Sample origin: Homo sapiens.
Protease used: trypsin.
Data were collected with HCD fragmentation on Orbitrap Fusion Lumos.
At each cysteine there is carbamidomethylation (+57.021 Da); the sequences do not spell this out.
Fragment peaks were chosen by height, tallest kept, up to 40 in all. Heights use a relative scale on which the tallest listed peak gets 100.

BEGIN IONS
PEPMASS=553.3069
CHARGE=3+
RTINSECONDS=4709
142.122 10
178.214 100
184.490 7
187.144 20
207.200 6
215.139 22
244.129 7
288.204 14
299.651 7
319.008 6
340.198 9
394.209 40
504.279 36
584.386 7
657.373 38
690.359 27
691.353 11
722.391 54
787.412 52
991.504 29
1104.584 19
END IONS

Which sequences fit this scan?
* LTPK[GG]IGFPWSEIR | 0.99

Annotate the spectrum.
288.20: y2
504.28: y4
690.36: y5
787.41: y6
394.21: y6^2
991.50: y8
1104.58: y9
722.39: y11^2
215.14: b2
244.13: y4-NH3^2
187.14: a2
340.20: int PK[GG]
657.37: int PK[GG]IGF

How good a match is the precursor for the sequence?
Theoretical m/z = 553.3069, thus error = +0.1 ppm.

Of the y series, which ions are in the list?
y2, y4, y5, y6, y8, y9 and y11.

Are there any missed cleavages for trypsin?
It has none.